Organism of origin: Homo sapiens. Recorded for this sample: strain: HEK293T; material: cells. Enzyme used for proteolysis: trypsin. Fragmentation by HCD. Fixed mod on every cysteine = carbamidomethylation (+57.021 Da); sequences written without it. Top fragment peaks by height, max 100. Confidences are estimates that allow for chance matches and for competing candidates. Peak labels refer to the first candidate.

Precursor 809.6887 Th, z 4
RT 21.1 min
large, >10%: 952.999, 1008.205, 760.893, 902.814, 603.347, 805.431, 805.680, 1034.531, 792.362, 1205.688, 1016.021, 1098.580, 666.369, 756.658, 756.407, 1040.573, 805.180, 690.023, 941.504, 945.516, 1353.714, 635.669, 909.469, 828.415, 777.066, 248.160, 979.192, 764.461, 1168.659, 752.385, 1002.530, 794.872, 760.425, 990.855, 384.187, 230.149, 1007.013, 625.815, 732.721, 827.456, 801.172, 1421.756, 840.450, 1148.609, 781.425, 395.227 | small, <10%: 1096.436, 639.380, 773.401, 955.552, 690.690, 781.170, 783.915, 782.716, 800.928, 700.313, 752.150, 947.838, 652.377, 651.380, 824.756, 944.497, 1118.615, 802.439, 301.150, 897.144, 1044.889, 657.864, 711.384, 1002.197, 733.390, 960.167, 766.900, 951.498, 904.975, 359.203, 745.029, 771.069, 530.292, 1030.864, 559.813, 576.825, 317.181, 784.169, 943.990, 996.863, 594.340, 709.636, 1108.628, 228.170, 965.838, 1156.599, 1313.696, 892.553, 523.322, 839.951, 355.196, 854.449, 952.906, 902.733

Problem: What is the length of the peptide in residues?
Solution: It has 28 residues.

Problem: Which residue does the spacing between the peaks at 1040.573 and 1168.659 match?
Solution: Here the gap is 128.086, a match for lysine (K) with its residue mass of 128.095.

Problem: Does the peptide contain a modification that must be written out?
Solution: No.

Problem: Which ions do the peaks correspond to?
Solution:
248.160  y2
395.227  y3
523.322  y4
651.380  y5
764.461  y6
892.553  y7
1108.628  y9
1205.688  y10
603.347  y10²⁺
1421.756  y12
711.384  y12²⁺
839.951  y14²⁺
952.999  y16²⁺
635.669  y16³⁺
1034.531  y17²⁺
690.023  y17³⁺
1098.580  y18²⁺
732.721  y18³⁺
1353.714  y23²⁺
902.814  y23³⁺
945.516  y24³⁺
979.192  y25³⁺
1008.205  y26³⁺
756.407  y26⁴⁺
781.170  y27⁴⁺
301.150  b3
530.292  b5
828.415  b8
941.504  b9
1040.573  b10
1168.659  b11
666.369  b12²⁺
951.498  b17²⁺
1016.021  b18²⁺
824.756  b22³⁺
947.838  b25³⁺
996.863  b26³⁺
230.149  y2-H2O
594.340  y10-H2O²⁺
766.900  y13-H2O²⁺
943.990  y16-H2O²⁺
944.497  y16-NH3²⁺
384.187  b4-H2O
1007.013  b18-H2O²⁺
805.180  prec-H2O⁴⁺
805.431  prec-NH3⁴⁺
228.170  int. VK
317.181  int. STK
355.196  int. PEK
639.380  int. PSNIVK
700.313  int. PEKESE
756.658  y26⁴⁺ M+1
781.425  y27⁴⁺ M+1
805.680  prec-NH3⁴⁺ M+1

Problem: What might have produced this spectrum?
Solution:
  NVSTKPSNIVKYPEKESEPSEKIQKFTK (near certain, 99%)